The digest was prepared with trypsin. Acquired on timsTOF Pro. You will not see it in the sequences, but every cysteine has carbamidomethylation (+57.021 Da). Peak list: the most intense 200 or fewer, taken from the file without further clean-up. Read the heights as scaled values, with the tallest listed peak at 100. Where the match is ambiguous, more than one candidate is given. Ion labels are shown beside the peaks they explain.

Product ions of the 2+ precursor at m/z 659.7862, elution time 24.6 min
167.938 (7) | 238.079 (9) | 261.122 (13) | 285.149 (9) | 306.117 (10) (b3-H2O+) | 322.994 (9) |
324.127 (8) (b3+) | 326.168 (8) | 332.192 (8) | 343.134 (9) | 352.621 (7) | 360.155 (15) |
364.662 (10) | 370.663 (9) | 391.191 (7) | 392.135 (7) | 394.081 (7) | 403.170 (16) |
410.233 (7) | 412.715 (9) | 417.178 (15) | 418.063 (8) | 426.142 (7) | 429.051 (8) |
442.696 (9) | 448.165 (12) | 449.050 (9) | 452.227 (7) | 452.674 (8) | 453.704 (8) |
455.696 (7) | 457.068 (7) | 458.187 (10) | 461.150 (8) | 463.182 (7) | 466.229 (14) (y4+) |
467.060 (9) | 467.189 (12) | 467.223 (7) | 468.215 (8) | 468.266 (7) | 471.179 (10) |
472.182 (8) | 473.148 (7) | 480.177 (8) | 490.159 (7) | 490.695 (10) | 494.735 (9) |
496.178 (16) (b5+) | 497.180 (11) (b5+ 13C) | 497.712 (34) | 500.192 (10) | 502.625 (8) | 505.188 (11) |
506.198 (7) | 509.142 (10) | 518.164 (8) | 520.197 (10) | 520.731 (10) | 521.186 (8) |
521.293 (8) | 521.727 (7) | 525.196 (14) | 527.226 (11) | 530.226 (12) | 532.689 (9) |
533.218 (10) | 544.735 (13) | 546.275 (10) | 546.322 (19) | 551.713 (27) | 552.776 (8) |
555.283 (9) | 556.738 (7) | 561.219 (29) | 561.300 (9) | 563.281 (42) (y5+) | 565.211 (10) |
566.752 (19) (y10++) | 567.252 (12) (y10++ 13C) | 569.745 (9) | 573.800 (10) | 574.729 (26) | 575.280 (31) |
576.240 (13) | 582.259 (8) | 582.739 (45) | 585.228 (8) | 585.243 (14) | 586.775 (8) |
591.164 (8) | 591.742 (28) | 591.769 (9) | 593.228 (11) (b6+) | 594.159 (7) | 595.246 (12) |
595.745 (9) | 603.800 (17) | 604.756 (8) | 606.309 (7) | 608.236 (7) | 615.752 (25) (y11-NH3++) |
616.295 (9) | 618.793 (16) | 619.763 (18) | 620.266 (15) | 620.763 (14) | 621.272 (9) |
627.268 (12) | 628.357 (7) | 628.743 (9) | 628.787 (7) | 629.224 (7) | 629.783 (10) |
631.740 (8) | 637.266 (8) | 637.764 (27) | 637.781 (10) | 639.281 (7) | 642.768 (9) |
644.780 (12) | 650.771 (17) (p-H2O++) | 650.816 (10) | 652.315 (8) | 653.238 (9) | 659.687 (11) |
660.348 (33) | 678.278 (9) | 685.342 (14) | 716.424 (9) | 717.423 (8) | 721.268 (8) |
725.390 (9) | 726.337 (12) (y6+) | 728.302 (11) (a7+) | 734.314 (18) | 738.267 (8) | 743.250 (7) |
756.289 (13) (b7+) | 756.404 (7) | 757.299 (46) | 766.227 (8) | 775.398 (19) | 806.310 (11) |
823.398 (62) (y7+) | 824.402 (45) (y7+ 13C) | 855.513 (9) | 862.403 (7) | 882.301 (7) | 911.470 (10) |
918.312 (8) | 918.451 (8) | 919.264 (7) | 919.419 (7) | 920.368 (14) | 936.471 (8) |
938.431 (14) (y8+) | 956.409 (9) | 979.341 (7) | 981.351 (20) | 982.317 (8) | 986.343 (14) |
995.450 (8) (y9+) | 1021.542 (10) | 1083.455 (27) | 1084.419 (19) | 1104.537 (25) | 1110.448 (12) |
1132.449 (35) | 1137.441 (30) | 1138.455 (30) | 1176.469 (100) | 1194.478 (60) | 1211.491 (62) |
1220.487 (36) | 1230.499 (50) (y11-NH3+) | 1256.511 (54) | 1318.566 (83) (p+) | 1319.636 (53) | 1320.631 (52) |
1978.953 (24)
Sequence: ADHGDPYPFDGK
Conf.: 0.99
Modified residues: none; Chemical formula: C59H79N15O20; Mass error: -3.6 ppm; Cleavages seen: 7 of 11; Measured neutral mass: 1317.558 Da